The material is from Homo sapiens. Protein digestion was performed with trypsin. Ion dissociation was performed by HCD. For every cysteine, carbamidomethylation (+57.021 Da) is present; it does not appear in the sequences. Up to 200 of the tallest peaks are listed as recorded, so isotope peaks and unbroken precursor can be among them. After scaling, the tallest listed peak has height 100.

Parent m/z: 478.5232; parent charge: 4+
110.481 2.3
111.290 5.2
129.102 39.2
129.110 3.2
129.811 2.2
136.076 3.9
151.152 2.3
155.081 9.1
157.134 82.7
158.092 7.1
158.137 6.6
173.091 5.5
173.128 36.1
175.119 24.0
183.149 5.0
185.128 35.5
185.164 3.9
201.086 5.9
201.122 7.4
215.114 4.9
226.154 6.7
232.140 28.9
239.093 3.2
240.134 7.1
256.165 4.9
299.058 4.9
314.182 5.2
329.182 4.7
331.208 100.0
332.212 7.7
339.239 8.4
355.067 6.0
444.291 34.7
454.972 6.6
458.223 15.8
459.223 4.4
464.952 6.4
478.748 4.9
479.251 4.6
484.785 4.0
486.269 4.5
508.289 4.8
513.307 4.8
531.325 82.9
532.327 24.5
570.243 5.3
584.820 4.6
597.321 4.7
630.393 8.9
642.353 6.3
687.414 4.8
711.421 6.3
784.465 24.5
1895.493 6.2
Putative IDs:
#1 ALAEKEPLKM(ox)PGVSLVGR | 0.99
Mods: oxidation on M10; Molecular formula: C84H147N23O25S; Theoretical neutral mass: 1910.0659 Da; Mass error: -1.2 ppm; Matched intensity: 78%; Backbone bonds with an ion: 11 of 17; Protein: Protein FAM181A (FAM181A, Q8N9Y4); Residues: 252-269; Measured neutral mass: 1910.064 Da; Order not shown by the fragments: A1-L2, E4-K5, E6-M10
Assigned peaks: 155.081: internal PG, 157.134: a2, 158.092: y1-NH3, 158.137: a2 isotope, 173.091: internal AE-CO, 173.128: internal SL-CO, 175.119: y1, 185.128: b2, 201.086: internal AE, 201.122: internal SL, 215.114: y2-NH3, 232.140: y2, 256.165: b3, 314.182: y3-NH3, 329.182: internal AEK, 331.208: y3, 332.212: y3 isotope, 339.239: internal PLK, 444.291: y4, 458.223: internal AEKE, 459.223: internal AEKE isotope, 513.307: b5, 531.325: y5, 532.327: y5 isotope, 630.393: y6, 687.414: y7, 784.465: y8